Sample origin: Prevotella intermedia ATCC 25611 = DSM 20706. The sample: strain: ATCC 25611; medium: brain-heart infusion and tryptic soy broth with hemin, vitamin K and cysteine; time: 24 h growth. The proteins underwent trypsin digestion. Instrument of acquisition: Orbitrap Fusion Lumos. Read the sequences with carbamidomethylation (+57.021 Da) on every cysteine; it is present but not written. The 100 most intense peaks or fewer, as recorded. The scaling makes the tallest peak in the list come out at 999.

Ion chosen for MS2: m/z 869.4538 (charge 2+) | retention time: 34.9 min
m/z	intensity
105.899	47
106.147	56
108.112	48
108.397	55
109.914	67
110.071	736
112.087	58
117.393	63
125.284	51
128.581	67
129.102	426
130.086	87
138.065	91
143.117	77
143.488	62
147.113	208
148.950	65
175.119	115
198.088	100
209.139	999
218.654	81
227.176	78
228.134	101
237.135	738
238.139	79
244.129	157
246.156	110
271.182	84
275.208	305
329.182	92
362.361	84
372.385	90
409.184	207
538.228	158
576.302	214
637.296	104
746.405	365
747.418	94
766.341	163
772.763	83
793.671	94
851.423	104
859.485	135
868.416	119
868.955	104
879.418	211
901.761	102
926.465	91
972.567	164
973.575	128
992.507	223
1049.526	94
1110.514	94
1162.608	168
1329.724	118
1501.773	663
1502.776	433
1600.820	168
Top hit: HVGDEVELLGLGEDKK
How sure: high
Modifications: none
Formula: C75H124N20O27
Error: -0.8 ppm
Explained intensity: 77%
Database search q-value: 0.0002
Protein match: Elongation factor Tu (tuf, A0A2G9IHV0)
Protein positions: 239-254
Peptide ends: one end was not made by the enzyme
Order not shown by the fragments: G3-D4, G12-D14
Explained peaks:
110.07: H immonium
129.10: y1-H2O
130.09: y1-NH3
147.11: y1
209.14: a2
227.18: LL internal
228.13: GLG internal
237.14: b2
238.14: b2 isotope
244.13: DK internal
275.21: y2
409.18: b4
538.23: b5
576.30: y5
637.30: b6
746.41: y7
766.34: b7
851.42: a8
859.49: y8
879.42: b8
972.57: y9
973.58: y9 isotope
992.51: b9
1049.53: b10
1162.61: b11
1329.72: y12
1501.77: y14
1502.78: y14 isotope
1600.82: y15